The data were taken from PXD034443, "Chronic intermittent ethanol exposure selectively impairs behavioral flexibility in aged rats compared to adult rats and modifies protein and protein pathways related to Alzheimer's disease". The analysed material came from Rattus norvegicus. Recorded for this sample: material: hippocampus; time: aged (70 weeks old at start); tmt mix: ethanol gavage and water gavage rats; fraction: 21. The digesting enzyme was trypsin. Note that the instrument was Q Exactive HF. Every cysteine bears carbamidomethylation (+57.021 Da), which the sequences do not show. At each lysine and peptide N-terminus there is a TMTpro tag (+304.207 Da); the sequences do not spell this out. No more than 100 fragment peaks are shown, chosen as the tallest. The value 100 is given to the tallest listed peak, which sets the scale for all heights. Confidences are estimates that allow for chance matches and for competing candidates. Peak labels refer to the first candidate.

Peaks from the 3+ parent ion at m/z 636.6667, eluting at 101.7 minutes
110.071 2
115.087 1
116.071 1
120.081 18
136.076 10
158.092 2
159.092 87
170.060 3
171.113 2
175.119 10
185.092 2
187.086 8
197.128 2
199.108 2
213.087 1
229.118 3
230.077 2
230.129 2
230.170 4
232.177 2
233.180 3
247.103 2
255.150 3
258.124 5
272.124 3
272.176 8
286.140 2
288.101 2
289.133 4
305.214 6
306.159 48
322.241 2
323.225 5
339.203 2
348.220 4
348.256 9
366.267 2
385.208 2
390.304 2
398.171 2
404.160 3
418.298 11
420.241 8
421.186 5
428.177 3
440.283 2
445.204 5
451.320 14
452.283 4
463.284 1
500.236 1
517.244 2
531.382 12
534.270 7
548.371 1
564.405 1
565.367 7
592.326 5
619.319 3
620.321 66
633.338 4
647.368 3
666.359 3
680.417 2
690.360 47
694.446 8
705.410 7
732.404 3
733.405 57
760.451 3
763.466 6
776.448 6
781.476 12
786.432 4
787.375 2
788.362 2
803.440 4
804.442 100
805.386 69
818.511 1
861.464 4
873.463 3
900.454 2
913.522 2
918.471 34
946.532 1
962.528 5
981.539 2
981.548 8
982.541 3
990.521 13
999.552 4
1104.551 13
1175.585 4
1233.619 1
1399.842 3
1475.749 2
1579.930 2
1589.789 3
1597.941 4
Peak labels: {"175.119": "y1 +R", "306.159": "y2 +M", "421.186": "y3 +D", "534.270": "y4 +L", "633.338": "y5 +V", "690.360": "y6 +G", "805.386": "y7 +D", "918.471": "y8 +I", "1104.551": "y9 +W", "1175.585": "y10 +A", "420.241": "b1 +D", "620.321": "b3 +AE", "733.405": "b4 +L", "804.442": "b5 +A", "990.521": "b6 +W", "158.092": "y1-NH3", "289.133": "y2-NH3", "404.160": "y3-NH3", "517.244": "y4-NH3", "787.375": "y7-H2O", "788.362": "y7-NH3", "900.454": "y8-H2O", "786.432": "b5-H2O", "463.284": "a2", "592.326": "a3", "705.410": "a4", "776.448": "a5", "962.528": "a6", "229.118": "internal ID", "230.129": "internal AW-CO", "258.124": "internal AW", "272.124": "internal DGV", "286.140": "internal IDG", "385.208": "internal AELA", "159.092": "immonium W", "305.214": "tag ion"}
Rank 1: DAELAWIDGVLDMR (0.99)
Mods: only the fixed ones
Molecular formula: C78[13C]7H135N19[15N]2O26S
Precursor mass error: -0.0 ppm
Share of listed intensity explained: 71%
Protein: Cleavage and polyadenylation specificity factor subunit 2 (Cpsf2, A0A0G2KA08)
Neutral mass: 1906.978 Da
Residues whose order the peaks leave open: A2-E3